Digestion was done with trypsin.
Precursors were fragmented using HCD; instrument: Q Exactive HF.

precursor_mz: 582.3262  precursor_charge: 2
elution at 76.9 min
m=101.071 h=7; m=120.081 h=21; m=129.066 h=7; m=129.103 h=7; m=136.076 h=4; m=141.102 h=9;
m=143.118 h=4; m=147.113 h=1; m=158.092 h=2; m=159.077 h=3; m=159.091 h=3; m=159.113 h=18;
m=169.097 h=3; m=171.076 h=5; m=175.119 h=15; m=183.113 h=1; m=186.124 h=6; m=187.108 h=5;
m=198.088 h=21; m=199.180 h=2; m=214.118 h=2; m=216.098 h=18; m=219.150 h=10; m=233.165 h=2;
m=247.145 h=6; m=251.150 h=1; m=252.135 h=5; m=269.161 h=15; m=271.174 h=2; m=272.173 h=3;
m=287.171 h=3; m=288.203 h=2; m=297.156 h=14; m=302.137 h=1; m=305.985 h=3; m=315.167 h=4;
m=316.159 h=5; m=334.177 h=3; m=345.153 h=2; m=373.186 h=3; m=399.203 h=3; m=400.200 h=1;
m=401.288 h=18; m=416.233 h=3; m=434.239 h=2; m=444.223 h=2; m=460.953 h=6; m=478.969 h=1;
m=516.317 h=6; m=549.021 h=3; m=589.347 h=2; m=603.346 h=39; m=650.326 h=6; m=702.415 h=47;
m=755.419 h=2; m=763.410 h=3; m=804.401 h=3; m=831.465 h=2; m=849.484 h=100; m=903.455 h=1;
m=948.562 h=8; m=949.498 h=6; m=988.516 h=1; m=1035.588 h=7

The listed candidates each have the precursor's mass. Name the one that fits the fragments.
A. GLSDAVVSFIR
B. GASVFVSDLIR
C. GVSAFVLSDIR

Option B. Tally of matched b and y ions: 2 for A, 12 for B and 6 for C.

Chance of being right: 99%
What each peak is: 101.07 a2, 120.08 immonium F, 129.07 b2, 158.09 y1-NH3, 159.08 int(AS), 159.11 int(SV-CO), 169.10 int(SV-H2O), 175.12 y1, 187.11 int(SV), 198.09 b3-H2O, 216.10 b3, 219.15 int(VF-CO), 247.15 int(VF), 271.17 y2-NH3, 287.17 a4, 288.20 y2, 297.16 b4-H2O, 302.14 int(VSD), 315.17 b4, 334.18 int(SVF), 401.29 y3, 444.22 b5-H2O, 516.32 y4, 603.35 y5, 702.42 y6, 849.48 y7, 948.56 y8, 1035.59 y9